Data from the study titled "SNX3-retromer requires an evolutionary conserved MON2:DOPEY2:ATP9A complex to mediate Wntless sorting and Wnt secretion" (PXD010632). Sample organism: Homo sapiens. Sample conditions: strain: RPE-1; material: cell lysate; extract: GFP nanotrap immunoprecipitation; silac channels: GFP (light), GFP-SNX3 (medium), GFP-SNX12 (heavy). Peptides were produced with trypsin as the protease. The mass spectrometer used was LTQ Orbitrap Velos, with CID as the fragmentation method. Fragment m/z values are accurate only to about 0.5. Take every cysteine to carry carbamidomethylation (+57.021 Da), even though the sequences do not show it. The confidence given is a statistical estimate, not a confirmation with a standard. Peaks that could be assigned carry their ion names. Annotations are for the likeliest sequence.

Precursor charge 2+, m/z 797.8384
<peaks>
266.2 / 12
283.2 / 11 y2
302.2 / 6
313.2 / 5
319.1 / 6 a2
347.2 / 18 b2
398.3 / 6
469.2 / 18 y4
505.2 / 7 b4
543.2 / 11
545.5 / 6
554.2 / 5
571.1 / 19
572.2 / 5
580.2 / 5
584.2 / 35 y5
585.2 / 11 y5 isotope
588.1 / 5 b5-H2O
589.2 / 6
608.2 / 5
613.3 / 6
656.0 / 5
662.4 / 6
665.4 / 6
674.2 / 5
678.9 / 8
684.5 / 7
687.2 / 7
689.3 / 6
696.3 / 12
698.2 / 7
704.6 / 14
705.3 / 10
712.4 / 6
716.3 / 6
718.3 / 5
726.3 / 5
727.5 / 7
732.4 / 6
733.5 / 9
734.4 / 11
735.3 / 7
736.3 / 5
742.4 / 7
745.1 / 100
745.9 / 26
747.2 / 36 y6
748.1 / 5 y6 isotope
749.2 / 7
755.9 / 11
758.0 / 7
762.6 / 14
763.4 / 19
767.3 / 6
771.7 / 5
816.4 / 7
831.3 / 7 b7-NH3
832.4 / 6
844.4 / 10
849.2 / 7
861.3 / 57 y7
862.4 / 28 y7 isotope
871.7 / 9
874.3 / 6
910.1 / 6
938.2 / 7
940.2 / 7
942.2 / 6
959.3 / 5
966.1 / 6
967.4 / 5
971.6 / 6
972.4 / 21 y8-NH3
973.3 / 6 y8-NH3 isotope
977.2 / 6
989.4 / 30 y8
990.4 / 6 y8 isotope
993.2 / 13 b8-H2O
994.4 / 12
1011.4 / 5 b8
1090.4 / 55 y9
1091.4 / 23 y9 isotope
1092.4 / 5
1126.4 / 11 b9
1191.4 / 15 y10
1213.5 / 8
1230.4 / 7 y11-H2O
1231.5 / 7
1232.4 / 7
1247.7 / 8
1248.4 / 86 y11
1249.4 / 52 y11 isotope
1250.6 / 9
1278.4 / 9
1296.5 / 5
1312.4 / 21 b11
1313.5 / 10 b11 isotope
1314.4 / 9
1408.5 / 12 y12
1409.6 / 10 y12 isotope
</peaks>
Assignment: WCGTTQNYDADQK[Label:13C(6)15N(2)] [firm]
Mods: a heavy SILAC label on K13
Molecular formula: C60[13C]6H95N17[15N]2O25S
Calculated mass: 1593.6609 Da
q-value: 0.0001
Source protein: Fibronectin (FN1, P02751)
Location: 445-457
Protein's organism: Homo sapiens
Measured neutral mass: 1593.662 Da